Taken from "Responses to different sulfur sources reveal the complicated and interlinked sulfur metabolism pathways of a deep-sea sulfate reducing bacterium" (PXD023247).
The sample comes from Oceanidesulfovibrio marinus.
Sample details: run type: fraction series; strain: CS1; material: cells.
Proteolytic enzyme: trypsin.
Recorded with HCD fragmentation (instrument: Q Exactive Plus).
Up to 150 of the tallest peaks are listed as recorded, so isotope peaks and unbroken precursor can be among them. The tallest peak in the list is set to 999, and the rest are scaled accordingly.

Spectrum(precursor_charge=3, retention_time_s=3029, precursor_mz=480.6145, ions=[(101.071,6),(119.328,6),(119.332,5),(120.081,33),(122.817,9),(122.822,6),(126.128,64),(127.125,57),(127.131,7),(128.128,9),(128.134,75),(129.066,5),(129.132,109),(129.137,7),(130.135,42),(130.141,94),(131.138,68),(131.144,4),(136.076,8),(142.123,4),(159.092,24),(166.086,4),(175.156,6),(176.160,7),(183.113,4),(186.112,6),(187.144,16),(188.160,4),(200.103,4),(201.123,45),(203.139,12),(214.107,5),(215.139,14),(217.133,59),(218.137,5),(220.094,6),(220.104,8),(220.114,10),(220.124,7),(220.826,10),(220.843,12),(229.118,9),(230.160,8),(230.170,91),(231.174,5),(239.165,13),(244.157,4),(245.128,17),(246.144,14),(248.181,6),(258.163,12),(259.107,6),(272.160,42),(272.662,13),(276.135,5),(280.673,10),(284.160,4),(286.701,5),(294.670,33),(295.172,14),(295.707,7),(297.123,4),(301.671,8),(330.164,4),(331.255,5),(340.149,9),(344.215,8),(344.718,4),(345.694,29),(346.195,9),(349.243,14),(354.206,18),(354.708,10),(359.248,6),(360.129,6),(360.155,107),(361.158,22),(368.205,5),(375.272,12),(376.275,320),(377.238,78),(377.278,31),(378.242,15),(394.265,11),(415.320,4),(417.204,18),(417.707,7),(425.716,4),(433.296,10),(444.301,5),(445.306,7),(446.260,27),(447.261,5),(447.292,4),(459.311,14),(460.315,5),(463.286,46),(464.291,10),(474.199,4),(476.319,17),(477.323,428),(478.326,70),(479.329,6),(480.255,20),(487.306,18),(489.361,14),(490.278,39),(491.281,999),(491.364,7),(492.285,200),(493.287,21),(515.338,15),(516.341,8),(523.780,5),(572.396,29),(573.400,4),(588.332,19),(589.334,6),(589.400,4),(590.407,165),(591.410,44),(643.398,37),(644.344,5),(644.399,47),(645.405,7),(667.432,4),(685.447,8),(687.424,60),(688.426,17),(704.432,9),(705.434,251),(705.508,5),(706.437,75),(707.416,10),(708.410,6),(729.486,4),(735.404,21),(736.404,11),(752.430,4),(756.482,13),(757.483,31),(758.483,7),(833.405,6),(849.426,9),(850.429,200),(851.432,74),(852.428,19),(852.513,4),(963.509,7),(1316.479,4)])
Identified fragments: 376.28 y1, 477.32 y2, 239.17 y2(2+), 590.41 y3, 295.71 y3(2+), 705.43 y4, 377.24 b1, 491.28 b2, 588.33 b3, 735.40 b4, 850.43 b5, 963.51 b6, 359.25 y1-17, 459.31 y2-18, 230.16 y2-18(2+), 572.40 y3-18, 286.70 y3-18(2+), 687.42 y4-18, 344.22 y4-18(2+), 833.41 b5-17, 349.24 a1, 463.29 a2, 187.14 internal LT-28, 201.12 internal DL-28, 215.14 internal LT, 217.13 internal PF-28, 229.12 internal DL, 245.13 internal PF, 330.16 internal DLT, 360.16 internal PFD, 474.20 internal NPFD, 120.08 imm(F), 230.17 whole tag, 126.13 reporter ion, 127.13 reporter ion, 127.13 reporter ion, 128.13 reporter ion, 128.13 reporter ion, 129.13 reporter ion, 129.14 reporter ion, 130.14 reporter ion, 130.14 reporter ion, 131.14 reporter ion, 131.14 reporter ion, 218.14 internal PF-28 13C, 231.17 whole tag 13C, 344.72 y4-18(2+) 13C, 361.16 internal PFD 13C, 377.28 y1 13C, 378.24 b1 13C, 460.32 y2-18 13C, 464.29 a2 13C, 478.33 y2 13C, 479.33 y2 13C2, 492.29 b2 13C, 493.29 b2 13C2, 573.40 y3-18 13C, 589.33 b3 13C, 591.41 y3 13C, 688.43 y4-18 13C, 706.44 y4 13C, 736.40 b4 13C, 851.43 b5 13C, 852.43 b5 13C2
Best candidate: (tmt)-FNPFDLTK(tmt) 0.99
Mods: a TMT 6/10/11-plex tag on the N-terminus and a TMT 6/10/11-plex tag on K8; Chemical formula: C63[13C]8H108N12[15N]2O17; Monoisotopic mass: 1438.8226 Da; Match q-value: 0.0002; Observed mass: 1438.822 Da; Order taken from the database: none